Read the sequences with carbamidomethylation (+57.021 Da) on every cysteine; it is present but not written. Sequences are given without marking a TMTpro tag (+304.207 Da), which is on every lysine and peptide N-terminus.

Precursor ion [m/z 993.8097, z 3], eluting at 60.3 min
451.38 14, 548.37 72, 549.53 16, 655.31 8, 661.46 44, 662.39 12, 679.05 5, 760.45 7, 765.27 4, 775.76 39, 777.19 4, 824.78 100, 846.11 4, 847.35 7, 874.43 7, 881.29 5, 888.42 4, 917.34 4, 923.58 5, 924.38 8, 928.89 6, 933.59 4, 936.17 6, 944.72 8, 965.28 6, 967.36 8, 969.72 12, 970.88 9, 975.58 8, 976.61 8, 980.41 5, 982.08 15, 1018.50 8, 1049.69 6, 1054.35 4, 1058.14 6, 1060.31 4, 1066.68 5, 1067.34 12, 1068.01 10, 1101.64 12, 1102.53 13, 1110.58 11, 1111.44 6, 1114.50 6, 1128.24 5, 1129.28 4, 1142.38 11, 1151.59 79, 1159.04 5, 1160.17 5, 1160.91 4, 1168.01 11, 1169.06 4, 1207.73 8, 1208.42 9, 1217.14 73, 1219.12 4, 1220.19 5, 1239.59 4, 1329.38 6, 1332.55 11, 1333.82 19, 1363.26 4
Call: ADNCS[Phospho]PVAEEETTGSAESVLPK [good, 85%]
Chemical formula: C109[13C]14H202N27[15N]4O49PS; Calculated monoisotopic mass: 2978.4077 Da; Cleavages seen: 7 of 21; Species: Mus musculus; Observed mass: 2978.407 Da; Order not shown by the fragments: A1-C4, S5-G14, S15-E17
Matched peaks:
451.38,y1
548.37,y2
549.53,y2 13C
661.46,y3
662.39,y3 13C
760.45,y4
765.27,b4
846.11,b13-H3PO4^2
874.43,b14-H3PO4^2
923.58,b14^2
1067.34,b17^2
1101.64,b18-H2O^2 or b8-H3PO4
1110.58,b18^2 or b7-H2O
1160.17,b19^2
1168.01,b20-H3PO4^2
1207.73,b20-H2O^2

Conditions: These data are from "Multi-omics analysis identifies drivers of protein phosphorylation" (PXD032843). Biological source: Mus musculus. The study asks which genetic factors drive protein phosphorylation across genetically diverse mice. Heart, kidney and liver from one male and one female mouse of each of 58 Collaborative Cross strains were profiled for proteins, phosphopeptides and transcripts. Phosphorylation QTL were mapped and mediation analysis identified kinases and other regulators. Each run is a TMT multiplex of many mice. Experimental condition: strain: Collaborative Cross strains (mixed in multiplex); material: kidney; treatment: fasted 6 hours; extract: Fe-NTA phosphopeptide enrichment; multiplexed samples: male and female mice of 58 Collaborative Cross strains plus pooled reference. Protein cleavage by trypsin. Ions fragmented via CID. Expect fragment mass errors of up to 0.5 m/z.